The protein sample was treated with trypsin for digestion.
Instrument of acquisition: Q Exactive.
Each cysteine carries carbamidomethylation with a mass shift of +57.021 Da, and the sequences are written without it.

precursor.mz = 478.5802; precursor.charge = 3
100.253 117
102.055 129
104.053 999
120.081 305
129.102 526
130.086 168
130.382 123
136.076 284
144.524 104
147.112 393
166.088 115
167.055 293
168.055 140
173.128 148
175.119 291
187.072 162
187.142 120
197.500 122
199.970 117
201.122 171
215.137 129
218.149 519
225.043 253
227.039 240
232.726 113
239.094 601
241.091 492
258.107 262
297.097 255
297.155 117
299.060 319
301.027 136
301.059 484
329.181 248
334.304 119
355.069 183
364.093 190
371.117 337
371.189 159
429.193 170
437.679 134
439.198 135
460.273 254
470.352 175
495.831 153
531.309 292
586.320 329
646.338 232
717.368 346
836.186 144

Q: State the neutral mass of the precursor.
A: 1432.719 Da, i.e. (m/z − 1.00728) × 3.

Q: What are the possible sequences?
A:
  DKALSAMADALEAK | 0.99

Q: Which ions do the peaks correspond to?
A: 102.055 imm E; 104.053 imm M; 129.102 y1-H2O; 130.086 y1-NH3; 147.112 y1; 201.122 y2-NH3; 218.149 y2; 258.107 int ADA; 297.155 b3-H2O; 329.181 y3-H2O; 371.189 int ADAL; 429.193 int DALE; 460.273 y4; 531.309 y5; 586.320 b6; 646.338 y6; 717.368 prec 2+

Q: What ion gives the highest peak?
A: m/z 104.053 is labelled imm M, which refers to the immonium ion of methionine.

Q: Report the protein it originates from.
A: Gamma-glutamyl phosphate reductase (proA, A0A0K2GFW8), residues 49 to 62.